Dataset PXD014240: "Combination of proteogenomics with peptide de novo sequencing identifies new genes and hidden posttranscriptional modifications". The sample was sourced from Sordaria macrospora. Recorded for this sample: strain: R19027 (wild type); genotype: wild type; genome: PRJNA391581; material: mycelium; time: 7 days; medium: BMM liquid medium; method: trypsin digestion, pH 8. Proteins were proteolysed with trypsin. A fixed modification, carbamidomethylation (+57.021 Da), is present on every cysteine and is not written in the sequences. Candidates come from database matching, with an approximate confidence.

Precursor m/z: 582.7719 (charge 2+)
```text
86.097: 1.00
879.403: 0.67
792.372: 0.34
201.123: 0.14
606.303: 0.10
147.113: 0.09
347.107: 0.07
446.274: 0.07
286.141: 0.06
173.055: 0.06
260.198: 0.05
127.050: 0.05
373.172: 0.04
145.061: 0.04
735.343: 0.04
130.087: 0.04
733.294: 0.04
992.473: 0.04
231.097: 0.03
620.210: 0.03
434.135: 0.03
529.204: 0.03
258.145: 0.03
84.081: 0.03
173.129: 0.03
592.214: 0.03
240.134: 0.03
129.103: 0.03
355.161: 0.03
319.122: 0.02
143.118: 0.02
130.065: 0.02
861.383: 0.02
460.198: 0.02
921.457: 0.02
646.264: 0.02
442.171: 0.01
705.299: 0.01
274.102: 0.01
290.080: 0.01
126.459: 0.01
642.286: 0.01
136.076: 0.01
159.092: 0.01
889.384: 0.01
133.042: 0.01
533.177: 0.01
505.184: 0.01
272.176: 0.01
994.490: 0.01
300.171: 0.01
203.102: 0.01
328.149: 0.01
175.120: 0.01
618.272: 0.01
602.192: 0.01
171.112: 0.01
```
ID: GDISGECWLK
Conf.: very high
Calculated mass: 1163.5281 Da
Mass error: +1.0 ppm
Explained intensity: 84%
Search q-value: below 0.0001
Organism: Sordaria macrospora
Neutral mass: 1163.529 Da
What each peak is:
```text
86.097: 1.00 L/I immonium
879.403: 0.67 y7
792.372: 0.34 y6
201.123: 0.14 internal-IS
606.303: 0.10 y4
147.113: 0.09 y1
347.107: 0.07 none
446.274: 0.07 y3
286.141: 0.06 b3
173.055: 0.06 b2
260.198: 0.05 y2
127.050: 0.05 none
373.172: 0.04 b4
145.061: 0.04 a2
735.343: 0.04 y5
130.087: 0.04 y1-NH3
733.294: 0.04 none
992.473: 0.04 y8
231.097: 0.03 none
620.210: 0.03 none
434.135: 0.03 internal-SGEC
529.204: 0.03 none
258.145: 0.03 a3
84.081: 0.03 K-NH3 immonium
173.129: 0.03 internal-IS-CO
592.214: 0.03 none
240.134: 0.03 none
129.103: 0.03 y1-H2O
355.161: 0.03 b4-H2O
319.122: 0.02 none
143.118: 0.02 none
130.065: 0.02 none
861.383: 0.02 y7-H2O
460.198: 0.02 internal-CWL
921.457: 0.02 none
646.264: 0.02 none
442.171: 0.01 none
705.299: 0.01 none
274.102: 0.01 internal-SGE
290.080: 0.01 internal-EC
126.459: 0.01 none
642.286: 0.01 none
136.076: 0.01 none
159.092: 0.01 W immonium
889.384: 0.01 none
133.042: 0.01 C(cam) immonium
533.177: 0.01 internal-GECW
505.184: 0.01 none
272.176: 0.01 internal-WL-CO
994.490: 0.01 none
300.171: 0.01 internal-WL
203.102: 0.01 none
328.149: 0.01 none
175.120: 0.01 none
618.272: 0.01 none
602.192: 0.01 none
171.112: 0.01 none
```